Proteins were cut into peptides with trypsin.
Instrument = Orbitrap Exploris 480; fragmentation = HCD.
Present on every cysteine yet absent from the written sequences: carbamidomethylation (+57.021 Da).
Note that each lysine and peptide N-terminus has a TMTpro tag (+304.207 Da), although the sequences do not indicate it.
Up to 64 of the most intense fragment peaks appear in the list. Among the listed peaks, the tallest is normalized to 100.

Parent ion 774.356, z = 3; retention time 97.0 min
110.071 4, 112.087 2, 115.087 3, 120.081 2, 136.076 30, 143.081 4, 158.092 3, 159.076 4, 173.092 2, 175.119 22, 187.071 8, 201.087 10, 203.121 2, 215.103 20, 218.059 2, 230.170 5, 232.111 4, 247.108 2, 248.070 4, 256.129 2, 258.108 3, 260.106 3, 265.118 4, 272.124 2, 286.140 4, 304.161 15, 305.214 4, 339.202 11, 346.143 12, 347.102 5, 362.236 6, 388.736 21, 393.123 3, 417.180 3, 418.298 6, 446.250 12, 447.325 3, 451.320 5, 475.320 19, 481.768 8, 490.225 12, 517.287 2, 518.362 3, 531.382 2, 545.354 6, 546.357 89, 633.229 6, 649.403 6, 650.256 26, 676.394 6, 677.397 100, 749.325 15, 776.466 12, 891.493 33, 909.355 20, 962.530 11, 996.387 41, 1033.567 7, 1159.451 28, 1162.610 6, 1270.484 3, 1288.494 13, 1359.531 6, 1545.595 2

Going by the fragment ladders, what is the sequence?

The precursor m/z of 774.356 at charge 3+ translates to a neutral mass of 2320.046 Da.

y ions in order from the C-terminus, measured from water plus a proton (19.018):
y1 175.119: +156.101 = R
y2 304.161: +129.042 = E
y? 490.225: +186.064 = a gap that could be W, or A + D, or E + G
y? 650.256: +160.031 = C(+57.02)
y? 749.325: +99.069 = V
y? 909.355: +160.030 = C(+57.02)
y? 996.387: +87.032 = S
y? 1159.451: +163.064 = Y
y? 1288.494: +129.043 = E
y? 1359.531: +71.037 = A
y? 1545.595: +186.064 = a gap that could be W, or A + D, or E + G
Between the last y ion and the whole peptide (MH+): 775.46 = an unassigned stretch

Reading the b ions from the N-terminus, with a proton (1.007) as the start:
b1 362.236: +361.229 = G with the terminal +304.21
b2 475.320: +113.084 = L/I
b3 546.357: +71.037 = A
b4 677.397: +131.040 = M
b5 776.466: +99.069 = V
b6 891.493: +115.027 = D
b7 962.530: +71.037 = A
b8 1033.567: +71.037 = A
b9 1162.610: +129.043 = E

From these steps alone: GLAMVDAAEYSCVC[gap 186.064]ER. L is written for L/I.

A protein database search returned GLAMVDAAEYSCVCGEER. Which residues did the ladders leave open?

- GE: calculated 186.064, observed 186.064
Whole peptide: calculated 2320.046 Da, measured 2320.046.

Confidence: very strong, 99%
Fragment annotation: 175.119 (y1); 304.161 (y2); 490.225 (y4); 650.256 (y5); 749.325 (y6); 909.355 (y7); 996.387 (y8); 1159.451 (y9); 1288.494 (y10); 1359.531 (y11); 1545.595 (y13); 362.236 (b1); 475.320 (b2); 546.357 (b3); 677.397 (b4); 776.466 (b5); 891.493 (b6); 962.530 (b7); 1033.567 (b8); 1162.610 (b9); 158.092 (y1-NH3); 633.229 (y5-NH3); 1270.484 (y10-H2O); 447.325 (a2); 518.362 (a3); 649.403 (a4); 115.087 (int. AA-CO); 143.081 (int. AA); 159.076 (int. DA-CO); 173.092 (int. AE-CO); 187.071 (int. DA); 201.087 (int. AE); 215.103 (int. VD); 218.059 (int. CG); 232.111 (int. CV-CO); 248.070 (int. SC); 258.108 (int. DAA); 260.106 (int. CV); 272.124 (int. AAE); 286.140 (int. VDA); 346.143 (int. MVD); 347.102 (int. CGE); 417.180 (int. AMVD); 112.087 (Imm-R-NH3); 136.076 (Imm-Y); 305.214 (cleaved tag)